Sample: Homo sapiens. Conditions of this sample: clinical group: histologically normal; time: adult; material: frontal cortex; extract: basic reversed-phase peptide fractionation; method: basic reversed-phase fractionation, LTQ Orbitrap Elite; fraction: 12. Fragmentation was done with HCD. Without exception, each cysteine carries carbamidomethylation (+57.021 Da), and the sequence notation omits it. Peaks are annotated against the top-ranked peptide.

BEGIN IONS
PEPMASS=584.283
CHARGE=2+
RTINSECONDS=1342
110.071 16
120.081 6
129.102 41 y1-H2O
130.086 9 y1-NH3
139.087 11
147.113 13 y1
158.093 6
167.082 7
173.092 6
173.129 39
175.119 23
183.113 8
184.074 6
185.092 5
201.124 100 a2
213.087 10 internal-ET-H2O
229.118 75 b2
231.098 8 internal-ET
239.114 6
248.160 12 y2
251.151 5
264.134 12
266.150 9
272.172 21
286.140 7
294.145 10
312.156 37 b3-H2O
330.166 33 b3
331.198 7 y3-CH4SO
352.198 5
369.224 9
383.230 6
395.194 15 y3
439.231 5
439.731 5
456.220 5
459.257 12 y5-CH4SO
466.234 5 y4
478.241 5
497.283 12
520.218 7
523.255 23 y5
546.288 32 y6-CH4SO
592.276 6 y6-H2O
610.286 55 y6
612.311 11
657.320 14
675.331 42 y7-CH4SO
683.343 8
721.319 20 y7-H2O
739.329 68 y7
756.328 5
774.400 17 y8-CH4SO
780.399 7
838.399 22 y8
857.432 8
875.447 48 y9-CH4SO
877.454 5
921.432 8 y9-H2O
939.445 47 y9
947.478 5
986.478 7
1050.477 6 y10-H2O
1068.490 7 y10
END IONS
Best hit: VETVESGAM[Oxidation]TK
Confidence: 99%
Alternatives: none found
Elemental formula: C47H82N12O20S
Intensity explained: 70%
Taxon: Homo sapiens
Measured neutral mass: 1166.551 Da
Order taken from the database: none